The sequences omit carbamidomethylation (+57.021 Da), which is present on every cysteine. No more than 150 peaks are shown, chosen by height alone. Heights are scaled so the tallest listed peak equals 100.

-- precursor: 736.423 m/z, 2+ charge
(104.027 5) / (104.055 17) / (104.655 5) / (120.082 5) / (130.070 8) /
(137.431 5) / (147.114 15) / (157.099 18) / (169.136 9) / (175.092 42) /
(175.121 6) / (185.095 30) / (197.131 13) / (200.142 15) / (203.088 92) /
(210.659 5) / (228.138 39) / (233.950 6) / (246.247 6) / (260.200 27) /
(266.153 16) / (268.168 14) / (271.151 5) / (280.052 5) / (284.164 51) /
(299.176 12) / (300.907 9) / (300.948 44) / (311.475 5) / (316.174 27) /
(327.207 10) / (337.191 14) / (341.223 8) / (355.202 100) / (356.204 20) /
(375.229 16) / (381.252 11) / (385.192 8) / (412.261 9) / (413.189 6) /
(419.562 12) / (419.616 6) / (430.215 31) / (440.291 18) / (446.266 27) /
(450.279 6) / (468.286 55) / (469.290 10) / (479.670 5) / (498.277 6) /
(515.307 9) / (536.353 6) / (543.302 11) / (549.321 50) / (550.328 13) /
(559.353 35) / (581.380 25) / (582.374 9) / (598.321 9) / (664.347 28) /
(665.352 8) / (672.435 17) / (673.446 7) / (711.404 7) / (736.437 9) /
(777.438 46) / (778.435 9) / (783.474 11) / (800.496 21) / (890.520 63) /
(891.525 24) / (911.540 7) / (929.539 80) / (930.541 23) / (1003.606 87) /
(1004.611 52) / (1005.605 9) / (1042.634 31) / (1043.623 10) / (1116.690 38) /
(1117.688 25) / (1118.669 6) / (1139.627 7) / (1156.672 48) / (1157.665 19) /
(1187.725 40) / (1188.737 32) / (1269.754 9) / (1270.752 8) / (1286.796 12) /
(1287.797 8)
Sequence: MALNIEQIIADLK
Probability: 99%
PTMs: none
Formula: C65H114N16O20S
Calculated monoisotopic mass: 1470.8116 Da
Matched intensity: 34%
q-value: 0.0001
Protein's organism: Carnobacterium maltaromaticum
Measured neutral mass: 1470.831 Da
Order not fixed by the main ion series: M1-A2
Fragment matches: 104.055 imm M; 147.114 y1; 175.092 a2; 203.088 b2; 260.200 y2; 299.176 internal-ALN; 316.174 b3; 341.223 internal-LNI; 375.229 y3; 412.261 internal-ALNI; 413.189 b4-NH3; 430.215 b4; 446.266 y4; 515.307 a5; 543.302 b5; 559.353 y5; 672.435 y6; 783.474 y7-NH3; 800.496 y7; 911.540 y8-H2O; 929.539 y8; 930.541 y8 M+1; 1042.634 y9; 1156.672 y10; 1269.754 y11; 1270.752 y11 M+1

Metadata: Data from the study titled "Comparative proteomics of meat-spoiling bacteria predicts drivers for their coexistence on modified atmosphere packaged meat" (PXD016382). Experimental condition: material: bacterial cells; medium: meat simulation medium; time: exponential growth phase. Proteins were digested with trypsin. Instrument used: Q Exactive HF-X. Fragmentation used: HCD.